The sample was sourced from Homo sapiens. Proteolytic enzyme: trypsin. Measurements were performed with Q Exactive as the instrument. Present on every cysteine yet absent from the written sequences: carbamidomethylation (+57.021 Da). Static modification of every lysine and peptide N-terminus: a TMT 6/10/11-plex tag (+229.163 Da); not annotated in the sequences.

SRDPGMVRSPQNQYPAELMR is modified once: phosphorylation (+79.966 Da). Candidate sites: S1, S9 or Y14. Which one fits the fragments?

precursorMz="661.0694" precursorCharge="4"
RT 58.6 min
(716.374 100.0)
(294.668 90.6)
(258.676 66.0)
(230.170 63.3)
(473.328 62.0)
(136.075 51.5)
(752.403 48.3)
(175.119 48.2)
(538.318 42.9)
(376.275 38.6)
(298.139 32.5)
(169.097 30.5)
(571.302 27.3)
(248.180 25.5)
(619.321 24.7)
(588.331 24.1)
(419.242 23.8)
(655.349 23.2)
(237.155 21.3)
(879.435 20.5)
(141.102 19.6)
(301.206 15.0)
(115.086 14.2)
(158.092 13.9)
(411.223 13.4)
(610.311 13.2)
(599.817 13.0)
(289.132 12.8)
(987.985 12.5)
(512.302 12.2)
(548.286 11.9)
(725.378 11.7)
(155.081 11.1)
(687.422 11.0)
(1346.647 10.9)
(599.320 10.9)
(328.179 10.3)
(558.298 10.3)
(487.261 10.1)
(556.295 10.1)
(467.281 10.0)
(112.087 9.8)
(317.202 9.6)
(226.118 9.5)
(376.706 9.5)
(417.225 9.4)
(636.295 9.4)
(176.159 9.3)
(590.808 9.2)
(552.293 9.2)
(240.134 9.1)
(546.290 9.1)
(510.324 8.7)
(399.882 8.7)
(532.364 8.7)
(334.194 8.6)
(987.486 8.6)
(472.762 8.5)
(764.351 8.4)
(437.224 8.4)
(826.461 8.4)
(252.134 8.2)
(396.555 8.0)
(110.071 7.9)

The modification sits at S9, so the peptide is SRDPGMVRS(+79.97)PQNQYPAELMR. What is seen for y7 at 879.435 and y11 at 1346.647 fits S9 and does not fit Y14. Putting the modification on S9 matches b2++ at 237.155, b3++ at 294.668 and b3 at 588.331; putting it on S1 does not.

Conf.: confident
Explained peaks:
112.087  R-NH3 immonium
136.075  Y immonium
141.102  internal PA-CO
155.081  internal PG
158.092  y1-NH3
169.097  internal PA
175.119  y1
226.118  internal PQ
230.170  tag ion
237.155  b2++
289.132  y2-NH3
294.668  b3++
298.139  internal PAE
317.202  b1
411.223  internal PAEL
419.242  y3
437.224  b6++
548.286  y4
556.295  b8-NH3++
571.302  b3-NH3
588.331  b3
599.320  b9-H3PO4++
599.817  b9-H3PO4++ isotope
619.321  y5
716.374  y6
725.378  b5-NH3
879.435  y7
1346.647  y11